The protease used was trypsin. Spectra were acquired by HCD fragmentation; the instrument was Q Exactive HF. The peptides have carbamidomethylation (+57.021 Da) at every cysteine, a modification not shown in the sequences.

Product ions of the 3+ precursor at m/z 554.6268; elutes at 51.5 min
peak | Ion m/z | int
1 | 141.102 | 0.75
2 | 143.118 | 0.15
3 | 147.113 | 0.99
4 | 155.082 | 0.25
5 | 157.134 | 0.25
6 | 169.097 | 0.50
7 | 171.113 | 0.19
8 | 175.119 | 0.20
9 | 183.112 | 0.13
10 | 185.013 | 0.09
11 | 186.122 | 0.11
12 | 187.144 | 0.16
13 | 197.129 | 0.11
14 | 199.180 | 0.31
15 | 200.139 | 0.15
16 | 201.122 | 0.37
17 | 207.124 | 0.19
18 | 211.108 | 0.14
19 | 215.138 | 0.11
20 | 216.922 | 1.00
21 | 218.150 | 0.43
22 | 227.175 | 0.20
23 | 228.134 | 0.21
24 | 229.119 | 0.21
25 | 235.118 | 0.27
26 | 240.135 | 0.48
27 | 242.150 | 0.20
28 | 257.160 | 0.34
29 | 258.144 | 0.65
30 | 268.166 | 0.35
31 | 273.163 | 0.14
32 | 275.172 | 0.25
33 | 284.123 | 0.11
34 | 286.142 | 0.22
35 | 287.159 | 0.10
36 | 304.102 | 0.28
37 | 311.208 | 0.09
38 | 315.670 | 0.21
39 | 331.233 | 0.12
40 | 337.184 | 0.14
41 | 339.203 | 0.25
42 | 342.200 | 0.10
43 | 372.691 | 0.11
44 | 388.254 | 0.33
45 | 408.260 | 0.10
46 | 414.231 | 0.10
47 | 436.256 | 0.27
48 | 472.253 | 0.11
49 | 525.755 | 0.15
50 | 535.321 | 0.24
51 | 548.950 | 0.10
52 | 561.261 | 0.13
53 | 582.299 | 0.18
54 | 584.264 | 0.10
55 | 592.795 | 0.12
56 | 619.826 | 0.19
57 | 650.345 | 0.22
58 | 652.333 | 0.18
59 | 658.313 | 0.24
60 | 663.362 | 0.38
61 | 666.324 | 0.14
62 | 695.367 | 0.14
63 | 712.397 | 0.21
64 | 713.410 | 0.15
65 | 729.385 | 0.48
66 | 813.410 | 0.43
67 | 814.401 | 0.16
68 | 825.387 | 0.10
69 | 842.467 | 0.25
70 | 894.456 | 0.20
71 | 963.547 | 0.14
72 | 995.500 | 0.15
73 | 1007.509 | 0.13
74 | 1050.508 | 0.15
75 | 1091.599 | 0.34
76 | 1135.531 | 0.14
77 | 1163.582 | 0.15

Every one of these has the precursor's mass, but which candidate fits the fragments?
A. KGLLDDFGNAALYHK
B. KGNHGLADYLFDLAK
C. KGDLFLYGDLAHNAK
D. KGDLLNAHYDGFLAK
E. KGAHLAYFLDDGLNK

Which one? D, KGDLLNAHYDGFLAK. Number of matched b and y ions: 3 for A, 5 for B, 5 for C, 13 for D and 3 for E.

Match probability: 0.99
What each peak is: y1 at 147.113 | b2-NH3 at 169.097 | b2 at 186.122 | y2-H2O at 200.139 | y2-NH3 at 201.122 | y2 at 218.150 | y5(2+) at 268.166 | b3-NH3 at 284.123 | int GDL at 286.142 | y3 at 331.233 | int DLL at 342.200 | b4 at 414.231 | y5 at 535.321 | precursor-NH3(3+) at 548.950 | b11-NH3(2+) at 584.264 | b11(2+) at 592.795 | y6 at 650.345 | b12(2+) at 666.324 | b7-NH3 at 695.367 | b7 at 712.397 | y7 at 813.410 | b9-NH3 at 995.500 | y10 at 1135.531